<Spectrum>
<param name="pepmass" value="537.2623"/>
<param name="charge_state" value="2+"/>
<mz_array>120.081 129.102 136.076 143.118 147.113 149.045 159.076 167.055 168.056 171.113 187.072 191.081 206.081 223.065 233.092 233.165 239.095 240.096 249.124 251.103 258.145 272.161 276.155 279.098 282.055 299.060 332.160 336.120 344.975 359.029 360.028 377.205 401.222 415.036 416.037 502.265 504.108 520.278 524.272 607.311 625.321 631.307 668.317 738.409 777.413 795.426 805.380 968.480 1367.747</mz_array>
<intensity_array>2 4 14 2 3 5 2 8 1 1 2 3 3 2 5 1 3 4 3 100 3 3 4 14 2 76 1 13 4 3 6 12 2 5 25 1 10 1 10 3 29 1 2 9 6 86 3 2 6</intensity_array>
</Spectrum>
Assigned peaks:
* 147.113 = y1
* 276.155 = y2
* 377.205 = y3
* 524.272 = y4
* 625.321 = y5
* 738.409 = y6
* 795.426 = y7
* 279.098 = b2
* 336.120 = b3
* 129.102 = y1-H2O
* 258.145 = y2-H2O
* 607.311 = y5-H2O
* 777.413 = y7-H2O
* 251.103 = a2
* 143.118 = int(GL-CO)
* 171.113 = int(GL)
* 249.124 = int(TF)
* 272.161 = int(GLT)
* 120.081 = imm(F)
* 136.076 = imm(Y)
Shortlist:
1) DYGLTFTEK, 0.99
Modifications: none
Elemental formula: C49H72N10O17
Precursor mass error: +2.2 ppm
Matched intensity: 63%
Observed mass: 1072.510 Da
Order not shown by the fragments: D1-Y2

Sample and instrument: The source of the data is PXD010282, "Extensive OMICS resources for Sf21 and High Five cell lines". Species in the dataset: Spodoptera frugiperda and Trichoplusia ni. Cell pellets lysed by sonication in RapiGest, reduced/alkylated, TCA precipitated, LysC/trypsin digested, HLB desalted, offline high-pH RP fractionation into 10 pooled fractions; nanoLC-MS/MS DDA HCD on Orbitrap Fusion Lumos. Conditions of this sample: strain: High Five; material: cells; extract: tryptic peptides, high pH reversed-phase prefractionated; method: MaxQuant Andromeda peak list, HCD FTMS. The enzyme used for digestion was trypsin. Where isotope peaks gave a fragment's charge, it was converted to its singly charged m/z.